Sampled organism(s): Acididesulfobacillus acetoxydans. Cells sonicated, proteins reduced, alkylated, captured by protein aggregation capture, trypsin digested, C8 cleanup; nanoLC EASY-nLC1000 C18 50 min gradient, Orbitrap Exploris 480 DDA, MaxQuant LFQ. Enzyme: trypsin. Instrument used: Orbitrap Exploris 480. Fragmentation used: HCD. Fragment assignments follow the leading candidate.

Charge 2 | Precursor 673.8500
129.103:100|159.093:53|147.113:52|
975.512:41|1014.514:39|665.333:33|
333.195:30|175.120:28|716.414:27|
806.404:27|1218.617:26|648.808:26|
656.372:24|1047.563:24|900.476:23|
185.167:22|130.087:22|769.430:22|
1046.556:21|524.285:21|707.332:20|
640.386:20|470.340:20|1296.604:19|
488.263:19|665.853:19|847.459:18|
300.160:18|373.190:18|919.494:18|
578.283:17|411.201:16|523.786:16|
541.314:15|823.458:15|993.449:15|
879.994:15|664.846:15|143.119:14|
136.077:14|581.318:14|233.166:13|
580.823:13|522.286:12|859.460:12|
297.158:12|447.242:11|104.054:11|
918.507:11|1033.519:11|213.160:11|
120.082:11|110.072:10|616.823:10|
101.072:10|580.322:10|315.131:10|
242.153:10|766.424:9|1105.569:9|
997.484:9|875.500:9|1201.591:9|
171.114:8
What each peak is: 129.103 -> y1-H2O, 159.093 -> imm W, 147.113 -> y1, 1014.514 -> b9, 665.333 -> precursor-NH3^2+, 333.195 -> y2, 806.404 -> y6, 1218.617 -> y10, 900.476 -> b8, 130.087 -> y1-NH3, 769.430 -> b7, 524.285 -> b5-NH3, 707.332 -> y5, 640.386 -> b6, 919.494 -> y7, 578.283 -> y4, 411.201 -> b4-NH3, 541.314 -> b5, 664.846 -> precursor-H2O^2+, 297.158 -> b3-NH3, 447.242 -> y3, 104.054 -> imm M, 1033.519 -> y8, 101.072 -> imm Q, 997.484 -> b9-NH3, 1201.591 -> y10-NH3
Proposed sequence: KGQNIVEMNWK
Confidence: 99%
Alternatives: none
Elemental formula: C59H95N17O17S
Calculated monoisotopic mass: 1345.6813 Da
Share of listed intensity explained: 51%
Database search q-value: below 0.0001
Measured neutral mass: 1345.685 Da
Stretches of unproven order: G2-Q3